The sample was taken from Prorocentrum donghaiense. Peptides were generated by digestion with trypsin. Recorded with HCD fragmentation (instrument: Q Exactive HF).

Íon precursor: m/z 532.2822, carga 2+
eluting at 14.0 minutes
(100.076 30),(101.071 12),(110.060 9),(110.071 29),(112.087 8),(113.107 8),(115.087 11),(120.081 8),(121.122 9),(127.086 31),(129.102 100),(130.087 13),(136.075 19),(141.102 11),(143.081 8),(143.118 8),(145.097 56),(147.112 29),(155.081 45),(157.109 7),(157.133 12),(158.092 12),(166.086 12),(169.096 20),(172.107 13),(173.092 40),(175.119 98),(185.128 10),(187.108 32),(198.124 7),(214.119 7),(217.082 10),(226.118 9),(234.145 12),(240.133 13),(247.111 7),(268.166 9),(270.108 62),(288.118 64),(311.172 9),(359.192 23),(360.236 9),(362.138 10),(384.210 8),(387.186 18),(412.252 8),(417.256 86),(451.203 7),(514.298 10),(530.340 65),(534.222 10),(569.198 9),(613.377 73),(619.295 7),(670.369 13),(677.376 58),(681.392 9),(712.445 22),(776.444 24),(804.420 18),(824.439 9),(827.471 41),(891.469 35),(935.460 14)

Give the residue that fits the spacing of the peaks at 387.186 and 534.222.
A residue mass of 147.035, that of methionine (M) with oxidation, matches the observed gap of 147.036.

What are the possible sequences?
ATDVM(+15.99)IGGKR
Chance of being right: 99%

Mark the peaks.
112.09 is immonium R-NH3, 145.10 is a2, 155.08 is b2-H2O, 157.11 is y1-H2O, 158.09 is y1-NH3, 173.09 is b2, 175.12 is y1, 217.08 is TD internal, 247.11 is VM(+15.99) internal, 270.11 is b3-H2O, 288.12 is b3, 359.19 is a4, 360.24 is y3, 362.14 is DVM(+15.99) internal, 387.19 is b4, 417.26 is y4, 530.34 is y5, 534.22 is b5, 613.38 is y6-CH4SO, 677.38 is y6, 712.45 is y7-CH4SO, 776.44 is y7, 827.47 is y8-CH4SO, 891.47 is y8

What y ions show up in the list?
y1, y3, y4, y5, y6, y7 and y8.

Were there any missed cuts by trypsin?
The missed-cleavage count is 1, with no cut after K9.

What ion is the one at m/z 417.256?
At m/z 417.256 the ion is y4, which denotes the last 4 residues (GGKR), charge 1+.

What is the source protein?
Adenosylhomocysteinase (PMIC02512_LOCUS4462, A0A7S2TE41, Prorocentrum micans), residues 261 to 270 (not unique: other genes encoding it, 10).